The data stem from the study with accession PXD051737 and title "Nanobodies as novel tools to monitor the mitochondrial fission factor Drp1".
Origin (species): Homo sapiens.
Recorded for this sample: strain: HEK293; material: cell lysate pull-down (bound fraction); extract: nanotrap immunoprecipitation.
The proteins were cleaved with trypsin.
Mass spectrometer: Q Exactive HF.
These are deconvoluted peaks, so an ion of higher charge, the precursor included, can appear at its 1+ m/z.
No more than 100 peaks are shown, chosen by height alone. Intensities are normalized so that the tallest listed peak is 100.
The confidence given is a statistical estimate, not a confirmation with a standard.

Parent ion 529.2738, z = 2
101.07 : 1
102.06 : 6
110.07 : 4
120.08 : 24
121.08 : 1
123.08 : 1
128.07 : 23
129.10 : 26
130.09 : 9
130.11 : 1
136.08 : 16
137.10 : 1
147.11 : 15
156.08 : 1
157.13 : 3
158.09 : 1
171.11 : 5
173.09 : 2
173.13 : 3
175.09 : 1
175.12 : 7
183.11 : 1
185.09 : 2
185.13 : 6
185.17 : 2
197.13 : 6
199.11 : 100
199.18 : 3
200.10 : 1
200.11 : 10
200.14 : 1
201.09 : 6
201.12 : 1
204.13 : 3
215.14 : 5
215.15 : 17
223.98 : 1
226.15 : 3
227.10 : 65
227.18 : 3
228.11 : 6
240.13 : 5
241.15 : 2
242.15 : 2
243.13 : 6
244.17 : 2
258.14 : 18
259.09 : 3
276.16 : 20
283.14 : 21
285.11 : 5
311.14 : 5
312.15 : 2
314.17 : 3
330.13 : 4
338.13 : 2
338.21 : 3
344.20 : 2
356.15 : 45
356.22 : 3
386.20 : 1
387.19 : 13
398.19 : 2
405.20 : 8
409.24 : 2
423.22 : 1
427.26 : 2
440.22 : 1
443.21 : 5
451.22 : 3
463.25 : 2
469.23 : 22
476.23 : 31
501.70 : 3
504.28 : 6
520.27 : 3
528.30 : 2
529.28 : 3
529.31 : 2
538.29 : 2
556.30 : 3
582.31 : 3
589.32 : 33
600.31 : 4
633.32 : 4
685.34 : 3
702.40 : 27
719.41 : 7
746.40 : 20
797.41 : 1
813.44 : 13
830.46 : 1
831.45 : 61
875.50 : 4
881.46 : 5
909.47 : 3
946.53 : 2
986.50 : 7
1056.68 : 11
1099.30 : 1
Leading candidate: (+26)-AEELLAEEK
Posterior probability: 60%
Close rivals: other 40%
Assigned peaks:
a2: 199.11
b2: 227.10
y7: 831.45
b3: 356.15
y5: 589.32
y4: 476.23
y6: 702.40
y1-18: 129.10
b4: 469.23
y2: 276.16
y2-18: 258.14
y1: 147.11
y3-18: 387.19
y7-18: 813.44
a2 M+1: 200.11
y1-17: 130.09
y3: 405.20
immonium E: 102.06
int. AE: 201.09
b2 M+1: 228.11
int. LA: 185.13
int. EL: 243.13
int. LAEE: 443.21
int. EL-28: 215.14
int. AEE: 330.13
int. LL: 227.18
int. EE: 259.09
int. LAE: 314.17
int. ELL-18: 338.21
int. LL-28: 199.18
prec-18^2+: 520.27
b4-18: 451.22
int. ELL: 356.22
int. LA-28: 157.13
prec^2+: 529.28
b5: 582.31
int. ELLA: 427.26
b3-18: 338.13
int. AE-28: 173.09
y1-18 M+1: 130.11